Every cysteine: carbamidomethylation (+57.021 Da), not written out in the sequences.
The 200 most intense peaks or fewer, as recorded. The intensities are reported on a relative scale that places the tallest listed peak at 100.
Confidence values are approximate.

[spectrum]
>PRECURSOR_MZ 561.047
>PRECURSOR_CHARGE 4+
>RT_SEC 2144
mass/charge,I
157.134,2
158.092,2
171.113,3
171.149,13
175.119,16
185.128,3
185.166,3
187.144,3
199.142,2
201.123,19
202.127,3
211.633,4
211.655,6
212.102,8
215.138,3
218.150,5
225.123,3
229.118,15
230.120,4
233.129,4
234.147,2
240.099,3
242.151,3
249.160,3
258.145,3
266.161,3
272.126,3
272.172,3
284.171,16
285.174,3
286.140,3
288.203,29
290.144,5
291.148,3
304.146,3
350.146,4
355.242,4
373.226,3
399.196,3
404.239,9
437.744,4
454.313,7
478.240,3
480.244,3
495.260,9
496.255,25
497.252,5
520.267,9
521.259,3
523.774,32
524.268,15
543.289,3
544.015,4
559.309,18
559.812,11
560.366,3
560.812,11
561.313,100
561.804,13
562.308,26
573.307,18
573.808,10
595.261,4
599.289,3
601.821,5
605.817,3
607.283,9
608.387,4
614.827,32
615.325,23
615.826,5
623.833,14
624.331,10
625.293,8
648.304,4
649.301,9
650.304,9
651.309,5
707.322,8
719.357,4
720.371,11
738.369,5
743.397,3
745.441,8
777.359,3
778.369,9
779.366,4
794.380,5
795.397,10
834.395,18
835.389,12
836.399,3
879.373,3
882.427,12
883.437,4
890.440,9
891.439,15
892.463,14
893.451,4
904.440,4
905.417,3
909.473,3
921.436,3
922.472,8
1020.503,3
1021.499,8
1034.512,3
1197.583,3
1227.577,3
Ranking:
1) VVRVPGHEDGVTISGLEPDHK, near certain
Modifications: none | Theoretical neutral mass: 2240.1549 Da | Explained intensity: 41% | From protein: Tenascin-X (TNXB, P22105) | Residues: 2887-2907 | Measured neutral mass: 2240.159 Da
Ion assignments: 171.113 is internal GL; 171.149 is a(2); 187.144 is internal TI-CO; 199.142 is b(2); 201.123 is internal VT; 202.127 is internal VT M+1; 215.138 is internal TI; 258.145 is internal GVT; 266.161 is y(2)-H2O; 272.126 is internal DGV; 284.171 is y(2); 285.174 is y(2) M+1; 304.146 is y(5)-H2O++; 350.146 is internal PDH; 355.242 is b(3); 373.226 is b(7)++; 399.196 is y(3); 437.744 is b(8)++; 454.313 is b(4); 478.240 is y(4)-H2O; 495.260 is b(9)++; 496.255 is y(4); 523.774 is b(10)++; 573.307 is b(11)++; 573.808 is b(11)++ M+1; 607.283 is y(5)-H2O; 608.387 is b(6); 614.827 is b(12)-H2O++; 615.325 is b(12)-H2O++ M+1; 615.826 is b(12)-H2O++ M+2; 623.833 is b(12)++; 624.331 is b(12)++ M+1; 625.293 is y(5); 720.371 is y(6)-H2O; 738.369 is y(6); 743.397 is b(15)-H2O++; 745.441 is b(7); 778.369 is y(7)-NH3; 779.366 is y(7)-NH3 M+1; 795.397 is y(7); 882.427 is y(8); 883.437 is y(8) M+1

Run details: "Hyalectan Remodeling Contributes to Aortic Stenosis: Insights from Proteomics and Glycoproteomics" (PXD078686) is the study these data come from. Species sampled: Homo sapiens. Human aortic valve leaflets from heart transplant donors (controls) and from patients with calcific aortic valve disease, the latter split into noncalcified and calcified regions, were profiled by extracellular matrix proteomics to study hyalectan remodelling. This dataset holds the guanidine hydrochloride (core matrisome) extracts. Recorded for this sample: material: aortic valve leaflet; extract: 4 M guanidine hydrochloride extract (core matrisome), deglycosylated. Proteolysis was carried out with trypsin. Recorded with HCD fragmentation (instrument: Q Exactive HF).